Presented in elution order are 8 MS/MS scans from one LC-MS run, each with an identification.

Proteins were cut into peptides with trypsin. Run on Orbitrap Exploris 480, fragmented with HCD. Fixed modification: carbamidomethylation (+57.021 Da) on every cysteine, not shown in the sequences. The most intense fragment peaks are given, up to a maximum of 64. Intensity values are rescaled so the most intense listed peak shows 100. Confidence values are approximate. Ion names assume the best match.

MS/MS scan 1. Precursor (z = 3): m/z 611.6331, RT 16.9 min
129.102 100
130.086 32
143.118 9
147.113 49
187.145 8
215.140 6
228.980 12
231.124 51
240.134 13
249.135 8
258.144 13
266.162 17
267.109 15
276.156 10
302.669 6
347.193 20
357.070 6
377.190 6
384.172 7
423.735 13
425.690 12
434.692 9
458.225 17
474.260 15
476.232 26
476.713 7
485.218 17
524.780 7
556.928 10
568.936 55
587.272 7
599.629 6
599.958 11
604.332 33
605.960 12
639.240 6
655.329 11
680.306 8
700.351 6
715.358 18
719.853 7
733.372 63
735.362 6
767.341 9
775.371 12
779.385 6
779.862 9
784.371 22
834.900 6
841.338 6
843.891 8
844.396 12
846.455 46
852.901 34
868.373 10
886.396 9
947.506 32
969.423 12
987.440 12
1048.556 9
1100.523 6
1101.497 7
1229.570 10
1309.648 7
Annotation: 129.102: y1-H2O+, 130.086: y1-NH3+, 147.113: y1+, 187.145: TL-CO internal, 215.140: TL internal, 249.135: b2-NH3+, 258.144: y2-H2O+, 266.162: b2+, 267.109: HE internal, 276.156: y2+, 302.669: y5++, 347.193: y3+, 377.190: b3-H2O+, 384.172: b7-H2O++, 423.735: y7++, 434.692: b8-H2O++, 458.225: y4-H2O+, 474.260: y8++, 476.232: y4+, 485.218: b9-H2O++, 524.780: y9++, 568.936: y15+++, 604.332: y5+, 605.960: precursor-NH3+++, 655.329: y12++, 680.306: b6-H2O+, 715.358: y6-H2O+, 719.853: y13++, 733.372: y6+, 767.341: b7-H2O+, 775.371: y14-H2O++, 784.371: y14++, 843.891: b15++, 844.396: y15-NH3++, 846.455: y7+, 852.901: y15++, 868.373: b8-H2O+, 886.396: b8+, 947.506: y8+, 969.423: b9-H2O+, 987.440: b9+, 1048.556: y9+, 1100.523: b10+, 1229.570: b11+, 1309.648: y12+
What it could be:
  KHEESSSTTLEKEAEK | high, 99%
Cleavages seen: 13 of 15
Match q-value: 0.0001

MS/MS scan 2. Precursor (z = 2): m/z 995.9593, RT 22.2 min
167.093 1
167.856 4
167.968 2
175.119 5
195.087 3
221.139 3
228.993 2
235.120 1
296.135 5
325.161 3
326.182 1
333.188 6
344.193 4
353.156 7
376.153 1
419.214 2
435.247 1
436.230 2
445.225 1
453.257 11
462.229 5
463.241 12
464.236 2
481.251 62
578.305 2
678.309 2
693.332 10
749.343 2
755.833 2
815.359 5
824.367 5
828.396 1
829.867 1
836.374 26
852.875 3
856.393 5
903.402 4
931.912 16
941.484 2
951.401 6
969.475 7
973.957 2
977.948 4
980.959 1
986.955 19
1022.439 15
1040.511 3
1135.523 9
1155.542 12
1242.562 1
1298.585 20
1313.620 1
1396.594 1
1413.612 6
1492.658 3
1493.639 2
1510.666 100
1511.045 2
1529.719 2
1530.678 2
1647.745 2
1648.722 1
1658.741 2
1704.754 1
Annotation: 167.093: GH-CO internal, 175.119: y1+, 195.087: GH internal, 235.120: HP internal, 296.135: TGH internal, 326.182: b4-H2O+, 333.188: y3+, 344.193: b4+, 353.156: GTGH internal, 376.153: PDY internal, 453.257: a5+, 462.229: y4+, 463.241: b5-H2O+, 481.251: b5+, 578.305: b6+, 678.309: y6+, 693.332: b7+, 749.343: y7+, 755.833: y14++, 815.359: y15-H2O++, 824.367: y15++, 828.396: a8+, 829.867: b16++, 836.374: y8+, 852.875: y16++, 856.393: b8+, 903.402: y17++, 931.912: y18++, 941.484: a9+, 951.401: y9+, 969.475: b9+, 986.955: precursor-H2O++, 1022.439: y10+, 1040.511: b10+, 1135.523: y11+, 1155.542: b11+, 1298.585: y12+, 1313.620: b13+, 1396.594: y13-NH3+, 1413.612: y13+, 1492.658: y14-H2O+, 1493.639: y14-NH3+, 1510.666: y14+, 1658.741: b16+, 1704.754: y16+
What it could be:
  KGTGHPDYIADSASEEASR | high, 99%
Cleavages seen: 16 of 18
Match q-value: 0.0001

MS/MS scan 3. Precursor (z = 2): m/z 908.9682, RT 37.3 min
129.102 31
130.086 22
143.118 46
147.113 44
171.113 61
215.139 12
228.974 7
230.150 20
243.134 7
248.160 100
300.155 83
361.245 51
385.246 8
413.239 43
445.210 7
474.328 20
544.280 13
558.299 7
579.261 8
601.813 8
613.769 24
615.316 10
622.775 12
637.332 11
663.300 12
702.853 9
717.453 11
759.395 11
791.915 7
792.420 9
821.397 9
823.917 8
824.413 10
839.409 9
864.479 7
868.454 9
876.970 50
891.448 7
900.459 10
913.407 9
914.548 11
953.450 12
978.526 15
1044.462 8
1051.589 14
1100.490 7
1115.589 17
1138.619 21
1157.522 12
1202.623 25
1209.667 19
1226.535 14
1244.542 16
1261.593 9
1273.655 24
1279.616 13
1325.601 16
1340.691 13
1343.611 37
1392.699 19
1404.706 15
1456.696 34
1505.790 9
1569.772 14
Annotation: 129.102: y1-H2O+, 130.086: y1-NH3+, 143.118: a2+, 147.113: y1+, 171.113: b2+, 215.139: IT internal, 230.150: y2-H2O+, 243.134: EL internal, 248.160: y2+, 300.155: b3+, 361.245: y3+, 385.246: a4+, 413.239: b4+, 445.210: ELMA internal, 474.328: y4+, 544.280: b5+, 558.299: y10++, 579.261: b11++, 601.813: y11++, 613.769: b12-H2O++, 615.316: b6+, 622.775: b12++, 637.332: y12++, 663.300: b13-H2O++, 702.853: y13++, 717.453: y7+, 759.395: y14++, 791.915: y15-CH4SO++, 792.420: y15-CH4SO++ M+1, 821.397: b8-H2O+, 823.917: y15++, 824.413: y15++ M+1, 839.409: b8+, 864.479: y8+, 876.970: precursor-CH4SO++, 900.459: precursor-NH3++, 953.450: b9+, 978.526: y9+, 1051.589: y10-CH4SO+, 1100.490: b10+, 1115.589: y10+, 1138.619: y11-CH4SO+, 1202.623: y11+, 1209.667: y12-CH4SO+, 1226.535: b12-H2O+, 1244.542: b12+, 1273.655: y12+, 1279.616: b13-CH4SO+, 1325.601: b13-H2O+, 1340.691: y13-CH4SO+, 1343.611: b13+, 1392.699: b14-CH4SO+, 1404.706: y13+, 1456.696: b14+, 1569.772: b15+
What it could be:
  AVELMASHNM(ox)GSVIITK | high, 99%
Cleavages seen: 15 of 16
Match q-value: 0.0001

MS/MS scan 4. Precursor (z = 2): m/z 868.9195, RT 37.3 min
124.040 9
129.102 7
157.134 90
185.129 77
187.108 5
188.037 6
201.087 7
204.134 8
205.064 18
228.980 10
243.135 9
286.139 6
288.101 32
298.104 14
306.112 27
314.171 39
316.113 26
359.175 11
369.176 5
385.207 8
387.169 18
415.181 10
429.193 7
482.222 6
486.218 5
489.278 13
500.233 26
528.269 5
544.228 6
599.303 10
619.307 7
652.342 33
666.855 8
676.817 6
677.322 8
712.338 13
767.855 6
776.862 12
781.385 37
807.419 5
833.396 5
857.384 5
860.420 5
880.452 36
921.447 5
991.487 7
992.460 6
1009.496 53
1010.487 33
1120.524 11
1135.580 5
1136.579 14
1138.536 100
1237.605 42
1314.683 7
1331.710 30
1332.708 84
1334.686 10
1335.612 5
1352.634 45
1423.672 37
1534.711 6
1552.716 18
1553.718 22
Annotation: 129.102: y1-H2O+, 157.134: a2+, 185.129: b2+, 187.108: y2-NH3+, 201.087: EA internal, 204.134: y2+, 243.135: LE internal, 286.139: ADV internal, 298.104: EAD-H2O internal, 314.171: b3+, 316.113: EAD internal, 385.207: b4+, 415.181: EADV internal, 482.222: b5-H2O+, 489.278: y4+, 500.233: b5+, 599.303: b6+, 619.307: y10++, 652.342: y5+, 676.817: y11++, 677.322: y11++ M+1, 712.338: y12++, 767.855: y13-H2O++, 776.862: y13++, 781.385: y6+, 833.396: y14++, 857.384: b8+, 880.452: y7+, 991.487: y8-H2O+, 992.460: y8-NH3+, 1009.496: y8+, 1120.524: y9-H2O+, 1138.536: y9+, 1237.605: y10+, 1335.612: y11-NH3+, 1352.634: y11+, 1423.672: y12+, 1534.711: y13-H2O+, 1552.716: y13+, 1553.718: y13+ M+1
What it could be:
  ALEADVEEVEYREGK | high, 99%
Cleavages seen: 12 of 14
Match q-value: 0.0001
Probable co-eluting peptide: GM(ox)TVPVTLDVDTDTKK, charge 2, m/z 868.44; its peaks: 205.064: b2+, 306.112: b3+, 921.447: y8+, 1135.580: y10+, 1331.710: y12+

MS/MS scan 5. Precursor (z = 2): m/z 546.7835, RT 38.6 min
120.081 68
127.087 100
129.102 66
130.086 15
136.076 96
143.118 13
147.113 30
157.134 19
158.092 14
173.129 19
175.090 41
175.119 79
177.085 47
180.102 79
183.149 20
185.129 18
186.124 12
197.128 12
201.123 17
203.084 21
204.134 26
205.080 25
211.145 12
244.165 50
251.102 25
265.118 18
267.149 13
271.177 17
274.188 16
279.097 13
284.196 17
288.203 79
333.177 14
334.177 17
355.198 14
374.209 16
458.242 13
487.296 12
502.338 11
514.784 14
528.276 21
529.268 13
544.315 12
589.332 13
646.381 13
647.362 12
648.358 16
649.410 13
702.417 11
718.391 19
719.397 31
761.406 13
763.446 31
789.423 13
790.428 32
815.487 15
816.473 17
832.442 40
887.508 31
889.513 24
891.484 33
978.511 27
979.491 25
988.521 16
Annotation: 129.102: y1-H2O+, 130.086: y1-NH3+, 147.113: y1+, 186.124: y2-H2O+, 197.128: b2-CH4SO+, 204.134: y2+, 333.177: y3+, 514.784: precursor-CH4SO++, 646.381: y6+, 761.406: y7+, 832.442: y8+
What it could be:
  IM(ox)ADSLLEGK | fairly high, 90%
Cleavages seen: 6 of 9
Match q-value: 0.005

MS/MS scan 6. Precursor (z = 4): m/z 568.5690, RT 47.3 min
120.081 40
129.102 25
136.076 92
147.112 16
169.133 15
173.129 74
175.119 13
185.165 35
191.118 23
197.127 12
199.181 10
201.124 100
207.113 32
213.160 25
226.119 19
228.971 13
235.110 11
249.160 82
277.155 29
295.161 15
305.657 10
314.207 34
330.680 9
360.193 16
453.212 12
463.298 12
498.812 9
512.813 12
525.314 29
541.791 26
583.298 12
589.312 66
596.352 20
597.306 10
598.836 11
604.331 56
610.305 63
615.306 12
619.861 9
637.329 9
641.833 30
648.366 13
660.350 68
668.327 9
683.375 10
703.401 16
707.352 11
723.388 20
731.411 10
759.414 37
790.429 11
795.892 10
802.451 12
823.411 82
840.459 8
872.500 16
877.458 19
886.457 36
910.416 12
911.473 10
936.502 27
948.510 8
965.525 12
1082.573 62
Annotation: 129.102: y1-H2O+, 147.112: y1+, 512.813: b9++, 604.331: y6+, 619.861: b11++, 648.366: b12++, 703.401: y7+, 790.429: y8+, 877.458: y9+
What it could be:
  IRDKVDLIAVDGVSSVGAETVK | fairly high, 90%
Cleavages seen: 8 of 21
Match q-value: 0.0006
Probable co-eluting peptide: YISLM(ox)PVYLPHSGGR, charge 3, m/z 569.30; its peaks: 175.119: y1+, 277.155: b2+, 610.305: y6+, 723.388: y7+, 886.457: y8+, 1082.573: y10+

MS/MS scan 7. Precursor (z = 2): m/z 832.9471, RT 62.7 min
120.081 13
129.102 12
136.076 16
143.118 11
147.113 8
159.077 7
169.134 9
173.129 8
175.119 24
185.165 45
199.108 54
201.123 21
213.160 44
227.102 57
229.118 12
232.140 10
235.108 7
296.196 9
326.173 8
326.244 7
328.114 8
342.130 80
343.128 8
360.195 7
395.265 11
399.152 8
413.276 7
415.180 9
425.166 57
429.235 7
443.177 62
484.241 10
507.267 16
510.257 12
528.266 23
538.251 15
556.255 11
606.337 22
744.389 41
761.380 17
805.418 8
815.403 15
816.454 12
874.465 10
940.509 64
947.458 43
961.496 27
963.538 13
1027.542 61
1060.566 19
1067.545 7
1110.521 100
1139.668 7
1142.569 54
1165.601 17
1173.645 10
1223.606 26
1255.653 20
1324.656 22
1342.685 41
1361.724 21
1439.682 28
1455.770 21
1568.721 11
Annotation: 120.081: imm F, 129.102: y1-H2O+, 147.113: y1+, 159.077: b2+, 761.380: y7+, 874.465: y8+, 961.496: y9+, 1060.566: y10+, 1173.645: y11+
What it could be:
  TGVSFLVSLGNQTDVK | fairly high, 90%
Cleavages seen: 7 of 15
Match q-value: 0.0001

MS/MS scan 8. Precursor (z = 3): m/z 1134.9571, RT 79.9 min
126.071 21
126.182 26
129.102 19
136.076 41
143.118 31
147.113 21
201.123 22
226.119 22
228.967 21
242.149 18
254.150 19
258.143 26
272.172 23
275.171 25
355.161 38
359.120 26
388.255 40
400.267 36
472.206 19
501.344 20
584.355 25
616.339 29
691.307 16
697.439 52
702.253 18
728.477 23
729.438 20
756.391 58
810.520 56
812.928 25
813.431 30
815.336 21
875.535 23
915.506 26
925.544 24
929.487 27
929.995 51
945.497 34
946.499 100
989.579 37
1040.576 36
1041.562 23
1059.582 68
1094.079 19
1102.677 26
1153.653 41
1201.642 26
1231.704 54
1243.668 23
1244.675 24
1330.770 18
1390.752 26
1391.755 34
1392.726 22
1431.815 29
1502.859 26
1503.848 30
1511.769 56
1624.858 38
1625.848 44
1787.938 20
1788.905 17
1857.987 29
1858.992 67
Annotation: 129.102: y1-H2O+, 136.076: imm Y, 147.113: y1+, 201.123: VT internal, 242.149: IQ internal, 258.143: y2-NH3+, 275.171: y2+, 359.120: QDD internal, 388.255: y3+, 472.206: DDIQ internal, 501.344: y4+, 584.355: b5+, 697.439: b6+, 728.477: y7+, 756.391: b13++, 810.520: b7+, 812.928: b14++, 813.431: b14++ M+1, 875.535: y8+, 925.544: b8+, 989.579: y9+, 1040.576: b9+, 1102.677: y10+, 1153.653: b10+, 1231.704: y11+, 1330.770: y12+, 1431.815: y13+, 1502.859: y14+, 1511.769: b13+, 1624.858: b14+, 1625.848: b14+ M+1, 1787.938: b15+
What it could be:
  RVTQVIIDDIQDDIYIATVELNFGGLIIQK | high, 99%
Cleavages seen: 21 of 29
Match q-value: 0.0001